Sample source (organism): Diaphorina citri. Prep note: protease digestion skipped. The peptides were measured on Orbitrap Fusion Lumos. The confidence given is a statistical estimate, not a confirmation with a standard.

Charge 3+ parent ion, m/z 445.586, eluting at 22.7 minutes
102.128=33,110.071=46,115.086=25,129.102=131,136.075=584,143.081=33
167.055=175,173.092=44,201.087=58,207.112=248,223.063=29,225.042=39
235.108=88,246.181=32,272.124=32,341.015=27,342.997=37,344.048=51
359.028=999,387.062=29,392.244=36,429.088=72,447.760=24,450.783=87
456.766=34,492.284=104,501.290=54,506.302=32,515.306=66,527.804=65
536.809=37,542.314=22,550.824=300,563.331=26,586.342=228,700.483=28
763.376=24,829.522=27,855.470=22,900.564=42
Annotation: 136.075 = immonium Y, 550.824 = y(10)++, 207.112 = a(2), 586.342 = y(11)++, 235.108 = b(2), 450.783 = y(8)++, 515.306 = y(9)++, 201.087 = internal-AE, 173.092 = internal-AE-CO, 900.564 = y(8), 143.081 = internal-AA, 506.302 = y(9)-H2O++, 246.181 = y(2), 272.124 = internal-AAE, 700.483 = y(6), 829.522 = y(7), 115.086 = internal-AA-CO, 542.314 = y(10)-NH3++
Best match: YAAEAEKRGLKV - confident, 99%
Mods: none
Molecular formula: C59H99N17O18
Matched intensity: 49%
Backbone bonds with an ion: 7 of 11
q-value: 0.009
From protein: Chemosensory protein 4 (CSP4, A0A7T3R153)
Residues: 142-153